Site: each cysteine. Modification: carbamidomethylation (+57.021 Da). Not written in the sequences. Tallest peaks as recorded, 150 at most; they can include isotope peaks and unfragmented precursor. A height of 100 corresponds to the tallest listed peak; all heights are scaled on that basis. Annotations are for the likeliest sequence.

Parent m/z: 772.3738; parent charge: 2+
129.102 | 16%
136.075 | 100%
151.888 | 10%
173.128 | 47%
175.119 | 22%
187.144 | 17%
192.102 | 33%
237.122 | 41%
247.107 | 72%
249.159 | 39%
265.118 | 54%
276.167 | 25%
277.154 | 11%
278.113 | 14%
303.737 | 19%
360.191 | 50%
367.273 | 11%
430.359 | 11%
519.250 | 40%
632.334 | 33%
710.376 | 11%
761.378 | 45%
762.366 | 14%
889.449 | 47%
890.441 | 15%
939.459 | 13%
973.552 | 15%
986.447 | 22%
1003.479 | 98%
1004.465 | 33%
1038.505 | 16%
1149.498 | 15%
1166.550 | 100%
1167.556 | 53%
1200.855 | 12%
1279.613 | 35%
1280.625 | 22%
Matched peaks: 175.119 = y(1) +R, 276.167 = y(2) +T, 519.250 = y(4) +NE, 632.334 = y(5) +L, 761.378 = y(6) +E, 889.449 = y(7) +Q, 1003.479 = y(8) +N, 1166.550 = y(9) +Y, 1279.613 = y(10) +I, 265.118 = b(2) +YT, 986.447 = y(8)-NH3, 247.107 = b(2)-H2O, 360.191 = b(3)-H2O, 237.122 = a(2), 249.159 = internal IY-CO, 277.154 = internal IY, 278.113 = internal YN, 136.075 = Y immonium, 1167.556 = y(9) M+1, 1280.625 = y(10) M+1
Peptide candidates:
1) YTIYNQELNETR, 0.99
Mods: none
Molecular formula: C67H102N18O24
Explained intensity: 75%
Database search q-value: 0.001
Protein match: Structural maintenance of chromosomes protein 3 (SMC3, Q9UQE7)
Position in protein: 225-236
Protein's organism: Homo sapiens
Precursor neutral mass: 1542.733 Da
Order not fixed by the main ion series: Y1-T2, N9-E10

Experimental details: The sample was prepared from Homo sapiens. Nuclear extracts by sequential fractionation, anti-Flag immunoprecipitation with Protein A/G beads, acid elution, trypsin digestion; label-free DDA LC-MS/MS on Q Exactive HF Orbitrap. The sample: material: nuclear extract; genotype: doxycycline-inducible 3xFlag-VCX3A; extract: anti-Flag immunoprecipitate. Proteolytic enzyme: trypsin. Acquired on Q Exactive HF with HCD.